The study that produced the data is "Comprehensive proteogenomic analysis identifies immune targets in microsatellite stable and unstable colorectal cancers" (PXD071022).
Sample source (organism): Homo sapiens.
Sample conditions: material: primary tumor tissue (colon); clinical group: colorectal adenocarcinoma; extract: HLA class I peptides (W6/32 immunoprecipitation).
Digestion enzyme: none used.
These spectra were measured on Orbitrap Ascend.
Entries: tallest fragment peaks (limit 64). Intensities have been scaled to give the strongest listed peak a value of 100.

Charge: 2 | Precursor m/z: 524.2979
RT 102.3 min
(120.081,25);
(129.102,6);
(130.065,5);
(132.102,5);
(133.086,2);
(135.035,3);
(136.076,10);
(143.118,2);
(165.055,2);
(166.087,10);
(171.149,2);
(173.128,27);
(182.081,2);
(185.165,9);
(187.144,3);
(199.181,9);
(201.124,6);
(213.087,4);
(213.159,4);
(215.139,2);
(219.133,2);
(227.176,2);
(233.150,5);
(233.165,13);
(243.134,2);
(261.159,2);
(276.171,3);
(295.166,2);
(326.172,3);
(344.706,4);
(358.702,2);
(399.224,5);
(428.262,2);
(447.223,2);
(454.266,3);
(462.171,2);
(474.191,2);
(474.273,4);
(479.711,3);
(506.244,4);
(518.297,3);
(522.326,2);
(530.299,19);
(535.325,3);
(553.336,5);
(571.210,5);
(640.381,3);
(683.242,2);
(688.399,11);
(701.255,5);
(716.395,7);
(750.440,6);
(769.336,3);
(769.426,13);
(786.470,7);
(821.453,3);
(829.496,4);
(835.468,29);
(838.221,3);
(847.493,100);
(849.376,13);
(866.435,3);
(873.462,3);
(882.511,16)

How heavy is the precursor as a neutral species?
Using (m/z − 1.00728) × 2, the mass is 1046.581 Da.

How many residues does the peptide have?
It has 9 residues.

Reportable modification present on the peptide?
No, nothing to report.

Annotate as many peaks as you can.
- 120.081: F immonium
- 166.087: y1
- 261.159: y2-H2O
- 276.171: b2
- 518.297: b4
- 530.299: y5
- 769.426: b7
- 882.511: b8

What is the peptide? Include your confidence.
- FKIEPPGLF - 90%

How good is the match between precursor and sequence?
Compared with the calculated m/z (524.2973), the error amounts to +1.1 ppm.

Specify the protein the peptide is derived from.
DNA topoisomerase I, mitochondrial (TOP1MT, Q969P6), residues 189 to 197 (other genes whose proteins hold it: 1).

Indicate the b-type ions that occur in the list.
b2, b4, b7 and b8.